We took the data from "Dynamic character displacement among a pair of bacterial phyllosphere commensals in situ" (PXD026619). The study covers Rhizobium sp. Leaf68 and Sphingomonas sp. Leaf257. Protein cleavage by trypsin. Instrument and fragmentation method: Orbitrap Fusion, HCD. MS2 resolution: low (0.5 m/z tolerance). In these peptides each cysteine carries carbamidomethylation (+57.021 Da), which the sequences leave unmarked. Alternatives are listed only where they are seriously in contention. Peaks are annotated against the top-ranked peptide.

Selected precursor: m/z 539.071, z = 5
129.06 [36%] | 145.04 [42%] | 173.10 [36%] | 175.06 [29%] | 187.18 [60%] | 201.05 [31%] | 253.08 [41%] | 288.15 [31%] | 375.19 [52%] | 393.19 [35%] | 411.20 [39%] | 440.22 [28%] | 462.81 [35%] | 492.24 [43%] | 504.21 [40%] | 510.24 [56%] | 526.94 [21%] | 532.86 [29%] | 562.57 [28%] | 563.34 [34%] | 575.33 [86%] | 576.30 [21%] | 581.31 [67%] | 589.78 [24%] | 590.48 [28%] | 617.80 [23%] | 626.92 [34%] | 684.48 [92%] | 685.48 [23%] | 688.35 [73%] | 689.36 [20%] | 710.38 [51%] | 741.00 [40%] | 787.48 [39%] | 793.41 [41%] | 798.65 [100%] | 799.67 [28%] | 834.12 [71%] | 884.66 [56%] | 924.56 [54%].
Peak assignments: 175.06 [y1 +R], 375.19 [y3 +AE], 504.21 [y4 +E], 575.33 [y5 +A], 288.15 [y5^2], 688.35 [y6 +L], 787.48 [y7 +V], 924.56 [y8 +H], 562.57 [y10^2 +AK], 626.92 [y11^2 +E], 684.48 [y12^2 +D], 741.00 [y13^2 +I], 798.65 [y14^2 +D], 532.86 [y14^3], 834.12 [y15^2 +A], 253.08 [b2 +DH], 411.20 [b4 +GT], 510.24 [b5 +V], 581.31 [b6 +A], 710.38 [b7 +E], 393.19 [b4-H2O], 492.24 [b5-H2O], 563.34 [b6-H2O], 793.41 [b8-H2O], 462.81 [b9^2 or y8^2], 526.94 [y9^2 or y14-H2O^3], 884.66 [y16^2 or b17^2], 576.30 [y5 iso1], 689.36 [y6 iso1]
Proposed peptide: DHGTVAETLTADIDEAKHVLAEAER [0.99]
Elemental formula: C113H183N33O43
Calculated monoisotopic mass: 2690.3148 Da
Explained intensity: 79%
Backbone bonds with an ion: 18 of 24
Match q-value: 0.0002
Order not fixed by the main ion series: D1-H2, G3-T4, T8-T10, A16-K17, A23-E24